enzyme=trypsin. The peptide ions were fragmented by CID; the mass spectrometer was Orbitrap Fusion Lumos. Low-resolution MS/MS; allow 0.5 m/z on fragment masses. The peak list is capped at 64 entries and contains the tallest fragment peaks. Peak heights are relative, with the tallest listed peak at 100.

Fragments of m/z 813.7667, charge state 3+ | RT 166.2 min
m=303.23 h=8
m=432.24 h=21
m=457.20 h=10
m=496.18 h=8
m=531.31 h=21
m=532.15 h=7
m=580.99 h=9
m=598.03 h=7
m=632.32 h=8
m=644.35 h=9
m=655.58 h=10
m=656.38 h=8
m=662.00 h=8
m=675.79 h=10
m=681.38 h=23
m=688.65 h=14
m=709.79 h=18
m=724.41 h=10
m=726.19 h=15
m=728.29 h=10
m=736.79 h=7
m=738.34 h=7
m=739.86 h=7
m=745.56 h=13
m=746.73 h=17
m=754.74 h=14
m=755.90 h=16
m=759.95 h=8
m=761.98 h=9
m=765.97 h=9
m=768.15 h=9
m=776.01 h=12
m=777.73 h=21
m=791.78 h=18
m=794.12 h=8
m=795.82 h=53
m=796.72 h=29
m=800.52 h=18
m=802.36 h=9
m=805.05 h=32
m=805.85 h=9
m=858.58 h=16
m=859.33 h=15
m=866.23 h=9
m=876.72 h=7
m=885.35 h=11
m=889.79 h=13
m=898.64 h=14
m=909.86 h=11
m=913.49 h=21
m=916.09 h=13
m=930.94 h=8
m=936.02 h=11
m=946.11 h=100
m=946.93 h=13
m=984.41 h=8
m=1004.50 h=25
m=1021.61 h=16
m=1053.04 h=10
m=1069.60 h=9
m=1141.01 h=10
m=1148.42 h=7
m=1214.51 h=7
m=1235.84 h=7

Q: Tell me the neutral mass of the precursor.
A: 2438.278 Da, from (m/z − 1.00728) × 3.

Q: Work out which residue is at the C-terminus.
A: R = arginine.

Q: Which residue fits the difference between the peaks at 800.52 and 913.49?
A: With a residue mass of 113.08, leucine or isoleucine (L/I) matches the gap of 112.97.

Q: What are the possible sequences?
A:
1. [+229.1629]-GQSQGLIWDFGYLTLVEQR - firm

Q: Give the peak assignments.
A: b15-18(2+) = 946.11 | b10(2+) = 681.38 | y3 = 432.24 | b7 = 913.49 | y4 = 531.31 | b6 = 800.52 | y8 = 1021.61 | y7 = 858.58 | b14(2+) = 898.64 | y6 = 745.56 | y5 = 644.35 | y2 = 303.23 | y11-18(2+) = 662.00 | y4 13C = 532.15